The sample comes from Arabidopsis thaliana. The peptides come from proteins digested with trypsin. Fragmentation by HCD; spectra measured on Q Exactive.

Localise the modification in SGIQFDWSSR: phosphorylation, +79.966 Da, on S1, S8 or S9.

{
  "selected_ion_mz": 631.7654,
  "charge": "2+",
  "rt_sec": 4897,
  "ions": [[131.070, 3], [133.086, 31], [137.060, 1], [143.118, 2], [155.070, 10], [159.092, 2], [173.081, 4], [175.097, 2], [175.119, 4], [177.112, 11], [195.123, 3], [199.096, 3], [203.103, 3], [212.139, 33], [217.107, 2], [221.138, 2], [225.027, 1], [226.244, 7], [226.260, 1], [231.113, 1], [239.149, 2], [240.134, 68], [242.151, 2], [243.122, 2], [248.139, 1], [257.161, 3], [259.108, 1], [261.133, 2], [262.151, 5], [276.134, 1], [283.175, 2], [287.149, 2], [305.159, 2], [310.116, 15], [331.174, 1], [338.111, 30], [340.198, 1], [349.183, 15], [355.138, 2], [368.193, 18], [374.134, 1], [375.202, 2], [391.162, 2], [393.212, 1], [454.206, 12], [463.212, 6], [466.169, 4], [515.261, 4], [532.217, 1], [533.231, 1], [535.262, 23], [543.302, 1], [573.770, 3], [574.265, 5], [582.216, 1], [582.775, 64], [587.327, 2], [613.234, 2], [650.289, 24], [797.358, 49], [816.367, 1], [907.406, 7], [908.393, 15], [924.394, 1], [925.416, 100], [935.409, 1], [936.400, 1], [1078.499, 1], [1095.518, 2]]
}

Fits S1, not S8: b3 at 338.111, y6 at 797.358 and y7 at 925.416. b3 at 338.111, y6 at 797.358 and y7 at 925.416 can be explained by S1 but not by S9. S1 bears the modification, and the peptide is S[Phospho]GIQFDWSSR.

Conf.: 0.99
Fragment annotation: 175.119 (y1) | 262.151 (y2) | 349.183 (y3) | 535.262 (y4) | 650.289 (y5) | 797.358 (y6) | 925.416 (y7) | 463.212 (y7^2+) | 1095.518 (y9) | 225.027 (b2) | 338.111 (b3) | 466.169 (b4) | 613.234 (b5) | 331.174 (y3-18) | 907.406 (y7-18) | 908.393 (y7-17) | 454.206 (y7-18^2+) | 1078.499 (y9-17) | 240.134 (b3-98) | 368.193 (b4-98) | 515.261 (b5-98) | 816.367 (b7-98) | 310.116 (a3) | 582.775 (parent-98^2+) | 242.151 (internal-IQ) | 248.139 (internal-QF-28) | 276.134 (internal-QF) | 391.162 (internal-QFD) | 159.092 (immonium W)